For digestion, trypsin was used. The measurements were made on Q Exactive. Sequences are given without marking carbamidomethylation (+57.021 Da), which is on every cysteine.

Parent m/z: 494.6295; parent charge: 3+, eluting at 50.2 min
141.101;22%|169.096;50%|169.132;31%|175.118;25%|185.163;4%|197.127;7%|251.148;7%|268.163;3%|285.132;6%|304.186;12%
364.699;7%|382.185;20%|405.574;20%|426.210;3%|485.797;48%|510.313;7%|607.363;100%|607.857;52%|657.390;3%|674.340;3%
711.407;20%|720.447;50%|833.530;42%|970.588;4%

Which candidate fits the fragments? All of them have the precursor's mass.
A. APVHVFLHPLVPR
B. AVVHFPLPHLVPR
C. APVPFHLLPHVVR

Choose C, APVPFHLLPHVVR. Matched b and y ions per candidate: 5 for A, 1 for B and 12 for C.

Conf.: 0.99
What each peak is: 141.101 is a2; 169.096 is b2; 169.132 is int. PV-CO; 175.118 is y1; 197.127 is int. PV; 251.148 is int. HL; 268.163 is b3; 285.132 is int. FH; 304.186 is y5++; 382.185 is int. PFH; 405.574 is y10+++; 485.797 is y8++; 510.313 is y4; 607.363 is y5; 607.857 is y10++; 657.390 is y11++; 720.447 is y6; 833.530 is y7; 970.588 is y8